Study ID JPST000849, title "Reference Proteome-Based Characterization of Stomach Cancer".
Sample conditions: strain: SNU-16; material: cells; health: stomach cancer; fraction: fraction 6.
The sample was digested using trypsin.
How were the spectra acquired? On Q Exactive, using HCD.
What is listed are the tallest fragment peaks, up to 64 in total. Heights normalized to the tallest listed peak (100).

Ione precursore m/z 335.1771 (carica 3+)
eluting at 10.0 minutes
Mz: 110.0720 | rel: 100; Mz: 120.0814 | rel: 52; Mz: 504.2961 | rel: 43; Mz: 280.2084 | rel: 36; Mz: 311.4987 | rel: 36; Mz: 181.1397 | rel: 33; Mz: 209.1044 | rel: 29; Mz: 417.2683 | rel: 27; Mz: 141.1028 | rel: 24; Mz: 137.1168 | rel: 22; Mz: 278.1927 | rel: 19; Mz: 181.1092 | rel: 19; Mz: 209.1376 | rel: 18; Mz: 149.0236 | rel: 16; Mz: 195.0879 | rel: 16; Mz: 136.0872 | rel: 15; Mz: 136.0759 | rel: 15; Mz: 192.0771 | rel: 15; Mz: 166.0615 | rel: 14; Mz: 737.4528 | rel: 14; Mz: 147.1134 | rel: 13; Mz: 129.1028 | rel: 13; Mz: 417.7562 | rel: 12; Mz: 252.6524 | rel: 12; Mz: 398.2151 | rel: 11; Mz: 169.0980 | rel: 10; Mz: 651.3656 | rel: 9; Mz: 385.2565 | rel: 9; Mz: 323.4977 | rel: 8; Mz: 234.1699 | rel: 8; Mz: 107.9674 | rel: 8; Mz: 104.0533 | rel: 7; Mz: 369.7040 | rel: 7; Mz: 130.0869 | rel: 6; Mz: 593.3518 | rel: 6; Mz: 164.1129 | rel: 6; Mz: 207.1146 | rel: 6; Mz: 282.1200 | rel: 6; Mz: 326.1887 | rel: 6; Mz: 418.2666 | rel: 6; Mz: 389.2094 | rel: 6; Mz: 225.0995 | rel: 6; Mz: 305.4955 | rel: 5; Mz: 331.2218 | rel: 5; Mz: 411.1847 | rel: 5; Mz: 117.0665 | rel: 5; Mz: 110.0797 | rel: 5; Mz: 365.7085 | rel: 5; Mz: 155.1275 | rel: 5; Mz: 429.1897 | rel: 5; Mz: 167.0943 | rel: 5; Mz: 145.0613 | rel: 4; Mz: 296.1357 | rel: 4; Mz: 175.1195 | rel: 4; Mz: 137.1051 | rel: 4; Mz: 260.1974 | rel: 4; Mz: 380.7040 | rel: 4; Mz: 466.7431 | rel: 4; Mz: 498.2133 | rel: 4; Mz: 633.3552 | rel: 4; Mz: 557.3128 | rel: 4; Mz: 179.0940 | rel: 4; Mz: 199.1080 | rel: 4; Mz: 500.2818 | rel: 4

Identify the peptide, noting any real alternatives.
AHGSFSHVR[Label:13C(6)] (99%)

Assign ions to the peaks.
110.0720 is Imm-H | 117.0665 is int. GS-CO | 120.0814 is Imm-F | 145.0613 is int. GS | 164.1129 is y1-NH3 | 167.0943 is int. HG-CO | 181.1092 is a2 | 181.1397 is y1 | 195.0879 is int. HG | 209.1044 is b2 | 209.1376 is y3^2+ | 225.0995 is int. SH | 252.6524 is y4^2+ | 280.2084 is y2 | 282.1200 is int. HGS | 311.4987 is y8^3+ | 326.1887 is y5^2+ | 369.7040 is y6^2+ | 389.2094 is y7-H2O^2+ | 398.2151 is y7^2+ | 417.2683 is y3 | 429.1897 is int. HGSF | 466.7431 is y8^2+ | 504.2961 is y4 | 633.3552 is y5-H2O | 651.3656 is y5